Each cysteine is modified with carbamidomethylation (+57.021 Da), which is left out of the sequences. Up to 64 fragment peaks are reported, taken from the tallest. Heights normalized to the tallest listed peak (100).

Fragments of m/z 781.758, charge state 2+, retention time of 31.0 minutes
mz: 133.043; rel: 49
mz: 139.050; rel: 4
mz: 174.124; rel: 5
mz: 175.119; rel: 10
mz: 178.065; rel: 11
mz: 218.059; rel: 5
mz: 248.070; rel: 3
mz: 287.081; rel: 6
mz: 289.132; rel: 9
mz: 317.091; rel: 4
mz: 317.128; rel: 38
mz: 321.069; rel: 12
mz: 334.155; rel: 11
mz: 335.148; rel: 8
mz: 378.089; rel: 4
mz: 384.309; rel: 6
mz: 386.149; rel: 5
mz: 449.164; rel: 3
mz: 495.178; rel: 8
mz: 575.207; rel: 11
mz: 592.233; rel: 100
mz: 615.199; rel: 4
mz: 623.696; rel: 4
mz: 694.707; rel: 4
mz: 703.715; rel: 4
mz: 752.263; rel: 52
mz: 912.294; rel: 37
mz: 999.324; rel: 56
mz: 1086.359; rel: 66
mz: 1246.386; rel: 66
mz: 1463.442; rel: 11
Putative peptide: VGCCSSCCPCCR - near certain, 99%
Modified residues: only the fixed ones; Formula: C54H91N21O21S6; Matched intensity: 90%; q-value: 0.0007
Interpreted peaks: 175.119 y1; 335.148 y2; 495.178 y3; 592.233 y4; 752.263 y5; 912.294 y6; 999.324 y7; 1086.359 y8; 1246.386 y9; 623.696 y9^2; 703.715 y10^2; 1463.442 y11; 317.128 b3; 575.207 y4-NH3; 694.707 y10-H2O^2; 289.132 a3; 218.059 int. GC; 248.070 int. CS; 321.069 int. CC; 378.089 int. GCC; 133.043 immonium C(cam)

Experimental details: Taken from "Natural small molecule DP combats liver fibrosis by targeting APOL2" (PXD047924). The sample was prepared from Homo sapiens. Sample conditions: strain: LX-2; material: hepatic stellate cells (live-cell labeling); comparison: 20 µM DP-PT probe versus 20 µM DP-PT probe plus 100 µM DP. Digest: trypsin. Fragment spectra were generated by HCD and measured on Q Exactive.